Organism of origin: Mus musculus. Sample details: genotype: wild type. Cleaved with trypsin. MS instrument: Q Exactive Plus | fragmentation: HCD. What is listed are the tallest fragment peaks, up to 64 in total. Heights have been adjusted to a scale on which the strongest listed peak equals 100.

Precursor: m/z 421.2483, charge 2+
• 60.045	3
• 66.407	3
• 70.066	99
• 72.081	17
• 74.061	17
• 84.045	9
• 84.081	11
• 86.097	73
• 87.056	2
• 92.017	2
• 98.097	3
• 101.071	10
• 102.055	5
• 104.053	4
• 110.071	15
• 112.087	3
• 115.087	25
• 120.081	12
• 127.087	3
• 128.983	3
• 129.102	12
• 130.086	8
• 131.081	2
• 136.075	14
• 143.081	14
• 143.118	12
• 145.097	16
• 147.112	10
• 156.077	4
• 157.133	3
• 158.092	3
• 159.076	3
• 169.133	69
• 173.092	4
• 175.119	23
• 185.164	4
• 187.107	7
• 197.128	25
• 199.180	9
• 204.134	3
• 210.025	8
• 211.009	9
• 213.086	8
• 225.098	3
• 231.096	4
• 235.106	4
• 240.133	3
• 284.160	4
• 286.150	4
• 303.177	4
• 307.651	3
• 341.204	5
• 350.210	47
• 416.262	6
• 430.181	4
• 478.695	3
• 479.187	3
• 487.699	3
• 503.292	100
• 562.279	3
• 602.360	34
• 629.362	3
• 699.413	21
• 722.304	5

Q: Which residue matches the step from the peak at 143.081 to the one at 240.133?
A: gap=97.052; residue=proline (P); residue mass=97.053

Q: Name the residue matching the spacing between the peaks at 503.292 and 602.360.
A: Delta = 99.068; match: valine (V) (residue mass 99.068).

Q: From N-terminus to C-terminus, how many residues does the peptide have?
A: Residue count: 8.

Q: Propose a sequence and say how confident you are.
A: AAPVSIQR
Estimated confidence: 98%

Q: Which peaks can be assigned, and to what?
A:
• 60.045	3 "imm S"
• 66.407	3 "?"
• 70.066	99 "imm P"
• 72.081	17 "imm V"
• 74.061	17 "?"
• 84.045	9 "imm Q-NH3"
• 84.081	11 "?"
• 86.097	73 "imm L/I"
• 87.056	2 "?"
• 92.017	2 "?"
• 98.097	3 "?"
• 101.071	10 "imm Q"
• 102.055	5 "?"
• 104.053	4 "?"
• 110.071	15 "?"
• 112.087	3 "imm R-NH3"
• 115.087	25 "a2+"
• 120.081	12 "?"
• 127.087	3 "?"
• 128.983	3 "?"
• 129.102	12 "?"
• 130.086	8 "?"
• 131.081	2 "?"
• 136.075	14 "?"
• 143.081	14 "b2+"
• 143.118	12 "?"
• 145.097	16 "?"
• 147.112	10 "?"
• 156.077	4 "?"
• 157.133	3 "?"
• 158.092	3 "y1-NH3+"
• 159.076	3 "?"
• 169.133	69 "internal-PV-CO"
• 173.092	4 "?"
• 175.119	23 "y1+"
• 185.164	4 "?"
• 187.107	7 "internal-VS"
• 197.128	25 "internal-PV"
• 199.180	9 "?"
• 204.134	3 "?"
• 210.025	8 "?"
• 211.009	9 "?"
• 213.086	8 "?"
• 225.098	3 "?"
• 231.096	4 "?"
• 235.106	4 "?"
• 240.133	3 "b3+"
• 284.160	4 "internal-PVS"
• 286.150	4 "y2-NH3+"
• 303.177	4 "y2+"
• 307.651	3 "?"
• 341.204	5 "y6-H2O++"
• 350.210	47 "y6++"
• 416.262	6 "y3+"
• 430.181	4 "?"
• 478.695	3 "?"
• 479.187	3 "?"
• 487.699	3 "?"
• 503.292	100 "y4+"
• 562.279	3 "?"
• 602.360	34 "y5+"
• 629.362	3 "?"
• 699.413	21 "y6+"
• 722.304	5 "?"

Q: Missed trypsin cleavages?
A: There are none.